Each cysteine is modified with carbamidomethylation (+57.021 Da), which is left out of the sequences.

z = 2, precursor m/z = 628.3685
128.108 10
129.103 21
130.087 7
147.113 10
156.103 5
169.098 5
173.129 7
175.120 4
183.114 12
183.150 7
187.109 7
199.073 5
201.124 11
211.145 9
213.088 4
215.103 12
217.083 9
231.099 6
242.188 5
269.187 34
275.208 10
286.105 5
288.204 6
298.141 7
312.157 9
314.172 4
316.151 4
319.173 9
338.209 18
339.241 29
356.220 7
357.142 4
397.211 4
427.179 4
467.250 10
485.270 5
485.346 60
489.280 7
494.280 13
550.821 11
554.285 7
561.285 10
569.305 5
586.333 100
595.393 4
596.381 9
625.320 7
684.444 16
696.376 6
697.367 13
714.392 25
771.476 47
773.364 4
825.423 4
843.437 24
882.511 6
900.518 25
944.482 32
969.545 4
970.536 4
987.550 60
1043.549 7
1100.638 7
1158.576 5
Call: [+42.0106]-LLSESAQPLKK, probability 99%
PTMs: acetylation on the N-terminus | Molecular formula: C56H98N14O18 | Calculated monoisotopic mass: 1254.7184 Da | Precursor mass error: +3.3 ppm | Cleavages seen: 8 of 10 | Protein match: Thioredoxin-related transmembrane protein 1 (TMX1, Q9H3N1) | Position in protein: 224-234 | Measured neutral mass: 1254.722 Da | Residues whose order the peaks leave open: A6-Q7, P8-L9
Identified fragments:
128.108 10 a1+
129.103 21 y1-H2O+
130.087 7 y1-NH3+
147.113 10 y1+
156.103 5 b1+
169.098 5 none
173.129 7 int LS-CO
175.120 4 none
183.114 12 int LS-H2O
183.150 7 int PL-CO
187.109 7 none
199.073 5 int SE-H2O
201.124 11 int LS
211.145 9 int PL
213.088 4 none
215.103 12 none
217.083 9 int SE
231.099 6 none
242.188 5 int LK
269.187 34 b2+
275.208 10 y2+
286.105 5 none
288.204 6 none
298.141 7 none
312.157 9 none
314.172 4 none
316.151 4 none
319.173 9 none
338.209 18 b3-H2O+
339.241 29 int PLK
356.220 7 b3+
357.142 4 none
397.211 4 none
427.179 4 none
467.250 10 b4-H2O+
485.270 5 none
485.346 60 y4+
489.280 7 none
494.280 13 y9++
550.821 11 y10++
554.285 7 b5-H2O+
561.285 10 none
569.305 5 none
586.333 100 none
595.393 4 none
596.381 9 y5-NH3+
625.320 7 b6-H2O+
684.444 16 y6+
696.376 6 none
697.367 13 none
714.392 25 none
771.476 47 y7+
773.364 4 none
825.423 4 none
843.437 24 none
882.511 6 y8-H2O+
900.518 25 y8+
944.482 32 none
969.545 4 y9-H2O+
970.536 4 none
987.550 60 y9+
1043.549 7 none
1100.638 7 y10+
1158.576 5 none

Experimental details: Derived from Homo sapiens. The peptides come from proteins digested with trypsin. Fragmentation used: HCD.